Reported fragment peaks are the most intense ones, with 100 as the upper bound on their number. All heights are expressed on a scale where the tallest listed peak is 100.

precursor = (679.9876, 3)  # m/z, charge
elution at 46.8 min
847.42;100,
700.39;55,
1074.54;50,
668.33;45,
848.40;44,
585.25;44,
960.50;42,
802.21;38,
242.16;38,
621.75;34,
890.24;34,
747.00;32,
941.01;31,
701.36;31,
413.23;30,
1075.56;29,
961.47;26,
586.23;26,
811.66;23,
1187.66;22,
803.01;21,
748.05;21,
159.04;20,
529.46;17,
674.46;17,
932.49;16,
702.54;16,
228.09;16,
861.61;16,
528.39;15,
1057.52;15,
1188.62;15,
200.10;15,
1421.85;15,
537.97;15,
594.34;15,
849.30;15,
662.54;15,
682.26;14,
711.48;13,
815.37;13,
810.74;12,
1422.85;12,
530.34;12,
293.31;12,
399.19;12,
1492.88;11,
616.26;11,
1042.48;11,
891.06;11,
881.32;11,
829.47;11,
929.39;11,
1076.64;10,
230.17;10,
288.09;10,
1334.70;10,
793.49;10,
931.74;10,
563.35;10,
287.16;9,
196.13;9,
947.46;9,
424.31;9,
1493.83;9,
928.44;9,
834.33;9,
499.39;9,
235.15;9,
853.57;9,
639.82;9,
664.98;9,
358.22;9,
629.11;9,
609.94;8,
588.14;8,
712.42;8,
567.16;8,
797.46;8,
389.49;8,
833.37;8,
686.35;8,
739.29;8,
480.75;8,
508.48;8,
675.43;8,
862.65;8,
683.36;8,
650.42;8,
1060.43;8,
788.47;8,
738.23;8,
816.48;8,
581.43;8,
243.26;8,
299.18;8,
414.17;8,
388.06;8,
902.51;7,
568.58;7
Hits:
  GTTGTQASFLNLFDGDHEK | 99%
Mods: none; Chemical formula: C88H132N24O32; Monoisotopic mass: 2036.9439 Da; Precursor mass error: -1.5 ppm; Intensity explained: 48%; Cleavages seen: 14 of 18; Protein: Adenylosuccinate lyase (Ccel_0723, B8I7U5); Protein's organism: Ruminiclostridium cellulolyticum; Measured neutral mass: 2036.941 Da
Interpreted peaks:
| m/z | ion |
|---|---|
| 413.23 | y3 |
| 528.39 | y4 |
| 585.25 | y5 |
| 293.31 | y5(2+) |
| 700.39 | y6 |
| 847.42 | y7 |
| 424.31 | y7(2+) |
| 960.50 | y8 |
| 480.75 | y8(2+) |
| 1074.54 | y9 |
| 537.97 | y9(2+) |
| 1187.66 | y10 |
| 594.34 | y10(2+) |
| 1334.70 | y11 |
| 1421.85 | y12 |
| 711.48 | y12(2+) |
| 747.00 | y13(2+) |
| 861.61 | y15(2+) |
| 890.24 | y16(2+) |
| 159.04 | b2 |
| 1057.52 | y9-NH3 |
| 242.16 | b3-H2O |
| 299.18 | b4-H2O |
| 686.35 | b8-H2O |
| 414.17 | y3 M+1 |
| 701.36 | y6 M+1 |
| 848.40 | y7 M+1 |
| 961.47 | y8 M+1 |
| 1075.56 | y9 M+1 |
| 1188.62 | y10 M+1 |
| 1422.85 | y12 M+1 |

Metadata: The sample: organism: Ruminiclostridium cellulolyticum + Desulfovibrio vulgaris + Methanospirillum hungatei + Methanosaeta concilii; strain: H10 + Hildenborough + JF-1 + GP6; material: cells (quad-culture cell pellet); medium: modified VM medium with 10 g/L cellulose. Proteins were proteolysed with trypsin. The peptide ions were fragmented by HCD; the mass spectrometer was LTQ Orbitrap Elite. Expect fragment mass errors of up to 0.5 m/z.